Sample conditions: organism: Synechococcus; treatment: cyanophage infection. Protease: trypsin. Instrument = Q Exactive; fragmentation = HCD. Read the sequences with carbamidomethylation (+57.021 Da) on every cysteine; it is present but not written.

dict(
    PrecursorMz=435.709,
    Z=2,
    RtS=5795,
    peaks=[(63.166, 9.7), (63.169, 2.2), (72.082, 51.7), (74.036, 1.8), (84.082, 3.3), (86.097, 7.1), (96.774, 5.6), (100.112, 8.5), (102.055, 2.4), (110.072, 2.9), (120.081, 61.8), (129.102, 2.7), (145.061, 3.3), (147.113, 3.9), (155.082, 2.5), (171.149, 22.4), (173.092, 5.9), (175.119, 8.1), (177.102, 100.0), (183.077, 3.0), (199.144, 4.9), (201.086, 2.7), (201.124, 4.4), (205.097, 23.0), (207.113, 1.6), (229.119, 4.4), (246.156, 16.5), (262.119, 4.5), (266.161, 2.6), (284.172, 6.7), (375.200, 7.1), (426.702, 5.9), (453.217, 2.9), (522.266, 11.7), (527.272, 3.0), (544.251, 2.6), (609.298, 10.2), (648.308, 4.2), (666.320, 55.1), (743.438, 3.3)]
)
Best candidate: GFGSFEAR (very high)
Modified residues: none; Chemical formula: C39H55N11O12; Theoretical neutral mass: 869.4032 Da; Share of listed intensity explained: 67%; Backbone bonds with an ion: 6 of 7; Specificity: one end was not made by the enzyme
Ion assignments: {"102.055": "E immonium", "120.081": "F immonium", "145.061": "int. GS", "173.092": "int. EA-CO", "175.119": "y1+", "177.102": "a2+", "183.077": "int. EA-H2O", "201.086": "int. EA", "205.097": "b2+", "246.156": "y2+", "262.119": "b3+", "375.200": "y3+", "426.702": "p-H2O++", "522.266": "y4+", "609.298": "y5+", "648.308": "y6-H2O+", "666.320": "y6+"}